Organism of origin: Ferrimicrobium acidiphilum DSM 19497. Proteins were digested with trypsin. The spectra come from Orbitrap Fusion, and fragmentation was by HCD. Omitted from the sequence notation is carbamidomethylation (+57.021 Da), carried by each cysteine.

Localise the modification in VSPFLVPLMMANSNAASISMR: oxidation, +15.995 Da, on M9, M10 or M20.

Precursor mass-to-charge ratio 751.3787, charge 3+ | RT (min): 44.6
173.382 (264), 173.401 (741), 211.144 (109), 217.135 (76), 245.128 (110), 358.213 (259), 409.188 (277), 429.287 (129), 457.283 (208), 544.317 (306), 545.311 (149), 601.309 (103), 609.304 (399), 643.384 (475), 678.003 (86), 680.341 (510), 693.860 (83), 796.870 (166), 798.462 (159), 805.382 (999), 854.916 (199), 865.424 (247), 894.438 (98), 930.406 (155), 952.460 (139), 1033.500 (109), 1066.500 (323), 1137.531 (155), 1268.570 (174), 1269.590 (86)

Placement on M20 fits y5 at 609.304, y6 at 680.341 and y10 at 1066.500; placement on M10 does not. There is a fit between y5 at 609.304, y6 at 680.341 and y10 at 1066.500 and M20, and none between y5 at 609.304, y6 at 680.341 and y10 at 1066.500 and M9. M20 carries the modification: VSPFLVPLMMANSNAASISM(ox)R.

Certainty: 99%
Matched peaks: 211.144 = PL internal, 217.135 = PF-CO internal, 245.128 = PF internal, 358.213 = PFL internal, 409.188 = y3, 457.283 = PFLV internal, 544.317 = b5, 609.304 = y5, 643.384 = b6, 680.341 = y6, 796.870 = y15-NH3 2+, 805.382 = y15 2+, 854.916 = y16 2+, 865.424 = y8, 952.460 = y9, 1066.500 = y10, 1137.531 = y11, 1268.570 = y12